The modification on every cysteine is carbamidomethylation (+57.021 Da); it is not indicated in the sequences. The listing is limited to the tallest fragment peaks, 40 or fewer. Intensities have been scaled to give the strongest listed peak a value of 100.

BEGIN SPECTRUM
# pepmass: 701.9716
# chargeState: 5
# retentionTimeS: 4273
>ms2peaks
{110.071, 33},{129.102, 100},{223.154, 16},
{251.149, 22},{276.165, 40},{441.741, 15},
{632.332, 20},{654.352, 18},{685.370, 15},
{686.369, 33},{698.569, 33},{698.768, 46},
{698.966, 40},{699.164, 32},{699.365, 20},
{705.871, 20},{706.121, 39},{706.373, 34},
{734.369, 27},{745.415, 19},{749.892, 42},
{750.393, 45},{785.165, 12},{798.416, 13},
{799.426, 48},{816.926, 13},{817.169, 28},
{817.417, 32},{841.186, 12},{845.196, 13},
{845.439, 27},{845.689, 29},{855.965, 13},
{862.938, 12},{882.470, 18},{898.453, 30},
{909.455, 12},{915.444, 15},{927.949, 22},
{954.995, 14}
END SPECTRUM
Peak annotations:
632.332,y(6)+
745.415,y(7)+ +L
882.470,y(8)+ +H
441.741,y(8)++
654.352,y(12)++
734.369,y(13)++ +C
798.416,y(14)++ +K
862.938,y(15)++ +E
898.453,y(16)++ +A
954.995,y(17)++ +L
686.369,b(6)+
685.370,b(13)++
749.892,b(14)++ +E
799.426,b(15)++ +V
855.965,b(16)++ +L
129.102,y(1)-H2O+
698.569,p-NH3^5
110.071,H immonium
698.768,p-NH3^5 M+1
698.966,p-NH3^5 M+2
699.164,p-NH3^5 M+3
750.393,b(14)++ M+1
Peptide call: KLELSDNRVSGGLEVLAEKCPNLTHLNLSGNK (0.90)
Modified residues: only the fixed ones
Calculated monoisotopic mass: 3504.8359 Da
Precursor mass error: -4.1 ppm
Protein: Acidic leucine-rich nuclear phosphoprotein 32 family member A (ANP32A, P39687)
Position in protein: 68-99
Species: Homo sapiens

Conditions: The specimen is from Homo sapiens. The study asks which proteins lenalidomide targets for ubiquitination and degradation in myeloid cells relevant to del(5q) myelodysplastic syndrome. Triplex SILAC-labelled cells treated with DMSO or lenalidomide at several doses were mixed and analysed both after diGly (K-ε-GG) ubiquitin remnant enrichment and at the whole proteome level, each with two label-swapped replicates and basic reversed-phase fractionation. Peptides were produced with trypsin as the protease. These are HCD spectra.